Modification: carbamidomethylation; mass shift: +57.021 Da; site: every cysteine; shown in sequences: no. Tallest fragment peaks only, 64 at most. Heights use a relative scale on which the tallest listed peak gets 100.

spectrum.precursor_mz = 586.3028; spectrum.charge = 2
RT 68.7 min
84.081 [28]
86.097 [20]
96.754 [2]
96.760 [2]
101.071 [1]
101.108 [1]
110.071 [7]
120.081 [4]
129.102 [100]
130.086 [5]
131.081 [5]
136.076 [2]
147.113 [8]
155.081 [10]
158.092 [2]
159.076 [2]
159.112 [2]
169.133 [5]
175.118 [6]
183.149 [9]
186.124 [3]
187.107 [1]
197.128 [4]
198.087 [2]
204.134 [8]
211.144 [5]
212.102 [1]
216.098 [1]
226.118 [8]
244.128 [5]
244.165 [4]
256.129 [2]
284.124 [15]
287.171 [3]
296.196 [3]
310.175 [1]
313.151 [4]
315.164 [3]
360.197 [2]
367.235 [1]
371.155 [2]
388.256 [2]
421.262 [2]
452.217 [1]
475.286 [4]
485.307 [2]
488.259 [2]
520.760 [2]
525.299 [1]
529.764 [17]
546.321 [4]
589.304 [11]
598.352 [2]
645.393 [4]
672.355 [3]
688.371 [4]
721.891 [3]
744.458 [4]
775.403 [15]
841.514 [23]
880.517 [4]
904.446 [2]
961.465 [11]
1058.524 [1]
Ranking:
- LPGESVTQANR | fairly high
Theoretical neutral mass: 1170.5993 Da; Mass error: -7.0 ppm; Bonds covered: 9 of 10; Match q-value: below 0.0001
Interpreted peaks:
86.097,imm. L/I
529.764,y10++
775.403,y7
284.124,int PGE
961.465,y9
589.304,y5
183.149,a2
175.118,y1
211.144,b2
688.371,y6
371.155,int PGES
520.760,y10-H2O++
360.197,y3
904.446,y8
158.092,y1-NH3
488.259,y4
1058.524,y10
101.071,imm. Q
Another precursor seems to contribute: SDKPVVASALGK (2+), giving y1 147.113, y2 204.134, y4 388.256, y5 475.286, y6 546.321, y7 645.393, y8 744.458, y9 841.514

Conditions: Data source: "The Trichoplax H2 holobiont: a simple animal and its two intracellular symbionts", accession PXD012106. The sample was obtained from Trichoplax sp. H2. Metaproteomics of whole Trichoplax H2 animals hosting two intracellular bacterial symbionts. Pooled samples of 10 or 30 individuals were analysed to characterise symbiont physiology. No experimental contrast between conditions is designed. Conditions of this sample: material: whole animals. The digest was prepared with trypsin. Acquisition: HCD on Q Exactive.